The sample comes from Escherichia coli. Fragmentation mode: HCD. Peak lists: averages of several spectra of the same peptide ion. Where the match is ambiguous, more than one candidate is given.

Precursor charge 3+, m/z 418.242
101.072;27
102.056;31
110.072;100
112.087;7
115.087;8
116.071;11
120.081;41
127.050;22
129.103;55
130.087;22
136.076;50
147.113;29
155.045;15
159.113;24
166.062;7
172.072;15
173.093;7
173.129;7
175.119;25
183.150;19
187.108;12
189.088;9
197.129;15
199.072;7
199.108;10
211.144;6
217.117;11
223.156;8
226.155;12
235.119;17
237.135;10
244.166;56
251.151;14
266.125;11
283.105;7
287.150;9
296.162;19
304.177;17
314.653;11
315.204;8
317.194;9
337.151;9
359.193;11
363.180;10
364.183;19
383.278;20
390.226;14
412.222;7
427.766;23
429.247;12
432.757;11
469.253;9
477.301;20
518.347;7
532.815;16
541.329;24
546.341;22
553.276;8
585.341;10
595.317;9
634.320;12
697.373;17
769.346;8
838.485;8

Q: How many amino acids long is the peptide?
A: Length: 12 residues.

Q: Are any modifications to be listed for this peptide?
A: No, none.

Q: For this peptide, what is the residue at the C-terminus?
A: Lysine, symbol K.

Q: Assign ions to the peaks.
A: 101.072 [imm. Q] | 112.087 [imm. R-17] | 129.103 [y1-18] | 130.087 [y1-17] | 147.113 [y1] | 155.045 [b2-17] | 172.072 [b2] | 226.155 [y2-18] | 244.166 [y2] | 283.105 [b3-17] | 315.204 [y3] | 412.222 [y4-17] | 427.766 [y8^2+] | 429.247 [y4] | 477.301 [y9^2+] | 532.815 [y10-17^2+] | 541.329 [y10^2+] | 585.341 [y6]

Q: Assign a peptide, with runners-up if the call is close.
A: GNQVRIGVNAPK (very strong)

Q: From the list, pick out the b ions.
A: b2.

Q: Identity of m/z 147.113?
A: mz=147.113; ion=y1; description=the last residue (K), charge 1+